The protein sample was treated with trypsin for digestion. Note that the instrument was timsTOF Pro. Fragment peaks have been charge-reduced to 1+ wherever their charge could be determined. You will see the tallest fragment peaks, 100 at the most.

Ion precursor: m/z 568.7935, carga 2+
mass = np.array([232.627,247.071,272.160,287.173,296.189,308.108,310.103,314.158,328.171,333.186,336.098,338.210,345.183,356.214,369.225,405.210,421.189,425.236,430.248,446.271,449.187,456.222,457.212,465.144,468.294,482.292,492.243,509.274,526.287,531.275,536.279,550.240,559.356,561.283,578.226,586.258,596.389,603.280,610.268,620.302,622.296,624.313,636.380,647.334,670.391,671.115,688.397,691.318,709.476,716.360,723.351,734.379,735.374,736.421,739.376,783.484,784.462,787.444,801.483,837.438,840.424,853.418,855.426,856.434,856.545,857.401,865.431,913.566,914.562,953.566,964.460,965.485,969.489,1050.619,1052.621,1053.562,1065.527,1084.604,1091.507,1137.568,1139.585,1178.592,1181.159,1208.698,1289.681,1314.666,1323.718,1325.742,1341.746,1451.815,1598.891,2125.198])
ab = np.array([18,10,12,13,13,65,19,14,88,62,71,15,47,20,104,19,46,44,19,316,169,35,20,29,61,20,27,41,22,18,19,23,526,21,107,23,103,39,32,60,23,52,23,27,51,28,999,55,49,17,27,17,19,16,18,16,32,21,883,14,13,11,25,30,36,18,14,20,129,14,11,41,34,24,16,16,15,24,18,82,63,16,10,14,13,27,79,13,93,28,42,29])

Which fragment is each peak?
333.186 [y3]; 446.271 [y4]; 559.356 [y5]; 688.397 [y6]; 801.483 [y7]; 914.562 [y8]; 336.098 [b2]; 449.187 [b3]; 578.226 [b4]; 691.318 [b5]; 670.391 [y6-H2O]; 783.484 [y7-H2O]; 784.462 [y7-NH3]; 308.108 [a2]; 421.189 [a3]; 272.160 [internal-LAS]; 356.214 [internal-LIE]

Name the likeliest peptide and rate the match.
* C(cys)LIEILASR (confidence 90%)